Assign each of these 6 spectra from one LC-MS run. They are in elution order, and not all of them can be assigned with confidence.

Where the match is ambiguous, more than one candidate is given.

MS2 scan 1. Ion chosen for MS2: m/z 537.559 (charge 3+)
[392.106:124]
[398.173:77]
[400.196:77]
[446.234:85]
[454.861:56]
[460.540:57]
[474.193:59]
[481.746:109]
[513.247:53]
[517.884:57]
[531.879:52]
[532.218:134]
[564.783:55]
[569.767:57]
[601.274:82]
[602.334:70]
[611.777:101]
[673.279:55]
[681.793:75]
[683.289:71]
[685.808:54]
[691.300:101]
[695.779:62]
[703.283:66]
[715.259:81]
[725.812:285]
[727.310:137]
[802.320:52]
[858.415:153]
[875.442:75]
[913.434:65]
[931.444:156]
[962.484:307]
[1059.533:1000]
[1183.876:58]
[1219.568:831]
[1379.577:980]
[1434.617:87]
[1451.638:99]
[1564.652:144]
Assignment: not identified

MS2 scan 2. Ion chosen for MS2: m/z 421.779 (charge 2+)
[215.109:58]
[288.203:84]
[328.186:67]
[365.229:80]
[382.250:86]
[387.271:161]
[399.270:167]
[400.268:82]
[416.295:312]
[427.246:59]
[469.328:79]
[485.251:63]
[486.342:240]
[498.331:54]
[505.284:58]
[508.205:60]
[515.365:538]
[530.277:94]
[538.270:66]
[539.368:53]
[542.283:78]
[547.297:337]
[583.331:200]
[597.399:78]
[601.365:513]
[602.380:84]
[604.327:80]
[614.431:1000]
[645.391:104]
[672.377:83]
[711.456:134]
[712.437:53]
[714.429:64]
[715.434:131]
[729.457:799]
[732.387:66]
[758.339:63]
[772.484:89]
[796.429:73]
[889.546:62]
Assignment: LDVVIRK
Assignment confidence: 0.75
Matched peaks: 614.431 y5, 729.457 y6, 515.365 y4, 416.295 y3, 399.270 y3-NH3, 711.456 y6-H2O, 365.229 y6 2+, 597.399 y5-NH3, 328.186 b3, 427.246 b4, 498.331 y4-NH3, 712.437 y6-NH3

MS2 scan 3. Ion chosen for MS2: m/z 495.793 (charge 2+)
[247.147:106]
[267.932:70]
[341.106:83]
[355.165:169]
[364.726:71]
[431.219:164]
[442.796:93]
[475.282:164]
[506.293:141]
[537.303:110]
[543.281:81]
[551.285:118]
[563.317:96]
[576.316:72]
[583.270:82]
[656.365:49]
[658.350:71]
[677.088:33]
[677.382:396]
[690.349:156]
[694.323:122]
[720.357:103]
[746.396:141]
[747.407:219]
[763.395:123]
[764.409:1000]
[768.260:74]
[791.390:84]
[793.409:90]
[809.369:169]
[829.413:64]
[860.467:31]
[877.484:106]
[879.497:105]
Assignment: IISTTTLNK
Assignment confidence: 0.80
Matched peaks: 764.409 y7, 677.382 y6, 475.282 y4, 746.396 y7-H2O, 877.484 y8, 860.467 y8-NH3

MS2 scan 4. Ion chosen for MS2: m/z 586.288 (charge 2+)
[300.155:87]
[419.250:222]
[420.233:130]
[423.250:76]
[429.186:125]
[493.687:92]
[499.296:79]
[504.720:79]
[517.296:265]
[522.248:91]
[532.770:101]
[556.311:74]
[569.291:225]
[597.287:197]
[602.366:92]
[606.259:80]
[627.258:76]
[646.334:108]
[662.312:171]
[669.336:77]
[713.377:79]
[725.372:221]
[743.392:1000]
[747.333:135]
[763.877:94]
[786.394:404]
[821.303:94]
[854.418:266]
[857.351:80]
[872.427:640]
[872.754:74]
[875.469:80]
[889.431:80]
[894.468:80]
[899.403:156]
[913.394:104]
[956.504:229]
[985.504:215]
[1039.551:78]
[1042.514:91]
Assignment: EGIEPEVDGVK
Assignment confidence: 0.90
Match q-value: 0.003 | Residues whose order the peaks leave open: V7-K11
Matched peaks: 743.392 y7, 872.427 y8, 854.418 y8-H2O, 517.296 y5, 725.372 y7-H2O, 985.504 y9, 597.287 internal PEVDGV, 646.334 y6, 1042.514 y10, 300.155 b3, 499.296 y5-H2O

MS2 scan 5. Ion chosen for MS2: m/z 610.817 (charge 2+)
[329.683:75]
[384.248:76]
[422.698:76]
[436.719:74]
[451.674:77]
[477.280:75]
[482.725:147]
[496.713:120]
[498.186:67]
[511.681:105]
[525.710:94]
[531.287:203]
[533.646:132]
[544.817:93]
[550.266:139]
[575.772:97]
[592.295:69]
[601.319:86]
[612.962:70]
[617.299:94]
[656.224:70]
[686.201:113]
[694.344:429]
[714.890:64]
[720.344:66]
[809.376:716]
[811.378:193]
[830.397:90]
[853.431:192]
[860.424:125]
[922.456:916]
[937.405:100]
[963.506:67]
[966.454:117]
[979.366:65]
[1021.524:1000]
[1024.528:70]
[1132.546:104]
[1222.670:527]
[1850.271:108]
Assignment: unidentified

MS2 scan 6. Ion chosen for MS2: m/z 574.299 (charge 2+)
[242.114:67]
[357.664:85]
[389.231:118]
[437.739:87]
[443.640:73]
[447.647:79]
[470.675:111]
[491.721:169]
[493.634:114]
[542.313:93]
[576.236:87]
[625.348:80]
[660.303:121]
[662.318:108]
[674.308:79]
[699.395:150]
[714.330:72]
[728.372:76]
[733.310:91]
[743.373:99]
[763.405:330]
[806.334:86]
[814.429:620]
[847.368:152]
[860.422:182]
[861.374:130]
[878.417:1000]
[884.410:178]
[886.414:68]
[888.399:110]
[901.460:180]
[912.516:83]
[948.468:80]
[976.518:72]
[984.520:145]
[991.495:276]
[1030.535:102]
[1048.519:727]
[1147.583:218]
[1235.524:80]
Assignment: VGIDM[+15.9949]NLLEK
Assignment confidence: 0.60
Matched peaks: 878.417 y7, 1048.519 y9, 814.429 y7-CH4SO, 763.405 y6, 991.495 y8, 860.422 y7-H2O, 1030.535 y9-H2O

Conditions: Proteins were subjected to digestion with trypsin. MS used: timsTOF Pro.